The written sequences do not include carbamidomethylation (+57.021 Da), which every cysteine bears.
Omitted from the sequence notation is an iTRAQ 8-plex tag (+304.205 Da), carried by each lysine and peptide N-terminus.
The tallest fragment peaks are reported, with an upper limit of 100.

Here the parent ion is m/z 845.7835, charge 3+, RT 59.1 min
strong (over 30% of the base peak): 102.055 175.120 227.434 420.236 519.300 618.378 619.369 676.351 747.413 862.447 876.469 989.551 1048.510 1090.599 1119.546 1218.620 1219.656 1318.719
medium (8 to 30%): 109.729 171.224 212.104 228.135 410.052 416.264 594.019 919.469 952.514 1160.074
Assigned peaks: b3 (618.378) | b8 (1119.546) | y7 (876.469) | b9 (1218.620) | b7 (1048.510) | y9 (1090.599) | b4 (747.413) | b1 (420.236) | y5 (676.351) | b2 (519.300) | y1 (175.120) | b5 (862.447) | y8 (989.551) | E immonium (102.055) | y3 (416.264) | b6 (919.469) | VQ internal (228.135)
Best match: DVVEN[+0.9840]GEAVVQTLSLMEQLR
ID confidence: 0.99
PTMs: deamidation on N5
Monoisotopic mass: 2534.3205 Da
Precursor mass error: +3.2 ppm
Intensity explained: 72%
Precursor neutral mass: 2534.329 Da
Residues the ladder does not order: V10-Q11, S14-L15, M16-E17, Q18-L19

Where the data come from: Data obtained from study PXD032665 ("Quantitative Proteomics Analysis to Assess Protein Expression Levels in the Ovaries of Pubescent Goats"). Derived from Capra hircus. Sample details: strain: Anhui white goat; material: ovary; itraq mix: prepubertal and pubertal ovaries. The digesting enzyme was trypsin. Source instrument: Q Exactive HF.